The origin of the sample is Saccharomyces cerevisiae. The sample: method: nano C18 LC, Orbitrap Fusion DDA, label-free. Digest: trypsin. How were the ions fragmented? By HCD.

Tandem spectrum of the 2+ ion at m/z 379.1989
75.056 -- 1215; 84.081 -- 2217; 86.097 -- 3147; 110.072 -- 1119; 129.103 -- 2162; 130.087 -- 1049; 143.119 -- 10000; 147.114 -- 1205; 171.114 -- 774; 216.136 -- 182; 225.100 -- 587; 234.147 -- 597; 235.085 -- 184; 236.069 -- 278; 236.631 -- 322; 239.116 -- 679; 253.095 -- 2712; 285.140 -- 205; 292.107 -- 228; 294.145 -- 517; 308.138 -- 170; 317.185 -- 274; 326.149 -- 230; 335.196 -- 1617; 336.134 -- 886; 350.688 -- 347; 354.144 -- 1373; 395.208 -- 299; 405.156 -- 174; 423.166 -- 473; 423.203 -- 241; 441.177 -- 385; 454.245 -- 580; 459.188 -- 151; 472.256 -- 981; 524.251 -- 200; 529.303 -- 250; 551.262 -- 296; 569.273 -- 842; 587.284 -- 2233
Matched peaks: 143.119 a2+ | 86.097 immonium L/I | 253.095 int(DH) | 587.284 y5+ | 84.081 immonium K-NH3 | 129.103 y1-H2O+ | 335.196 y3+ | 354.144 int(DHT) | 147.114 y1+ | 110.072 immonium H | 130.087 y1-NH3+ | 472.256 y4+ | 336.134 int(DHT-H2O) | 569.273 y5-H2O+ | 171.114 b2+ | 239.116 int(HT) | 234.147 y2+ | 225.100 int(DH-CO) | 454.245 y4-H2O+ | 294.145 y5++ | 441.177 int(DHTS) | 350.688 y6++ | 236.631 y4++ | 395.208 a4+ | 317.185 y3-H2O+ | 423.203 b4+ | 326.149 int(HTS) | 285.140 y5-H2O++ | 524.251 b5+ | 216.136 y2-H2O+ | 308.138 int(HTS-H2O)
Sequence: GIDHTSK [0.99]
Chemical formula: C31H52N10O12
Calculated monoisotopic mass: 756.3766 Da
Protein match: Large ribosomal subunit protein eL18B (RPL18B, P0CX50)
Organism: Saccharomyces cerevisiae
Precursor neutral mass: 756.383 Da